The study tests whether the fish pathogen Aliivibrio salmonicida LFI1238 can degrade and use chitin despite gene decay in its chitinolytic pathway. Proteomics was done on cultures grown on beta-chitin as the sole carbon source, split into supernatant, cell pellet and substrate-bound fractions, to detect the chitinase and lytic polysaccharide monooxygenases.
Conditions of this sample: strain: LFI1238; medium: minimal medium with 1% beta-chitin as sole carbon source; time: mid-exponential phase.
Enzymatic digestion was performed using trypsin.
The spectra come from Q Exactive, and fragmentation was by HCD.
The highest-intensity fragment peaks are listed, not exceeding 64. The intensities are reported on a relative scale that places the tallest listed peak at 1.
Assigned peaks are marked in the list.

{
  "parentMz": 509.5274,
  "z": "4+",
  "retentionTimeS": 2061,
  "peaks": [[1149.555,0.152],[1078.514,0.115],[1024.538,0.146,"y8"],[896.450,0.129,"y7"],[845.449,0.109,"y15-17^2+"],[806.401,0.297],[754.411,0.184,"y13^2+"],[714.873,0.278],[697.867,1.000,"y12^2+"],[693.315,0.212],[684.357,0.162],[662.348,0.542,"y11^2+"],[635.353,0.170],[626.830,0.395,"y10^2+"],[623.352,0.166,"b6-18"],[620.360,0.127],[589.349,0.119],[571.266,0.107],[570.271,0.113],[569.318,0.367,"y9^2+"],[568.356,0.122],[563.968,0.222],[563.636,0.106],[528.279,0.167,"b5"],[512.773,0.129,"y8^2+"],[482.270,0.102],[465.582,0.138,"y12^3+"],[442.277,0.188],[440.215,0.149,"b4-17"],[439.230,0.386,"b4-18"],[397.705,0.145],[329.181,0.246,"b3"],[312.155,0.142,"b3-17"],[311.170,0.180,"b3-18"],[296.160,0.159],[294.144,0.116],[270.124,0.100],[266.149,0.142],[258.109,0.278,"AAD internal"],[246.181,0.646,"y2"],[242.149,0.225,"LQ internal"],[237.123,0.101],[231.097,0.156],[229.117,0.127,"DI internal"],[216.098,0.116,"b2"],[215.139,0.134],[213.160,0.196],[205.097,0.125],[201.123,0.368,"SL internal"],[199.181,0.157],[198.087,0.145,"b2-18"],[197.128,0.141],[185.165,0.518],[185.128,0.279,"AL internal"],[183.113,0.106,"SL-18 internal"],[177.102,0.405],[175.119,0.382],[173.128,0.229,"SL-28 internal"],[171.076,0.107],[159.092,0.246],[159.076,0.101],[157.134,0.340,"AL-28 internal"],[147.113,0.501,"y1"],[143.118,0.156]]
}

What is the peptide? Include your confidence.
QSLQALAADIKDRYSEVK - 99%

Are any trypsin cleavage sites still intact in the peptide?
It contains 2, located after K11 and R13.

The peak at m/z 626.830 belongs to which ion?
The identity of the m/z 626.830 peak is y10^2+: the last 10 residues (DIKDRYSEVK), charge 2+.

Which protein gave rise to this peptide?
Exported protein (VSAL_I1830, B6ENM2), residues 71 to 88.

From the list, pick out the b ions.
b2, b3 and b5.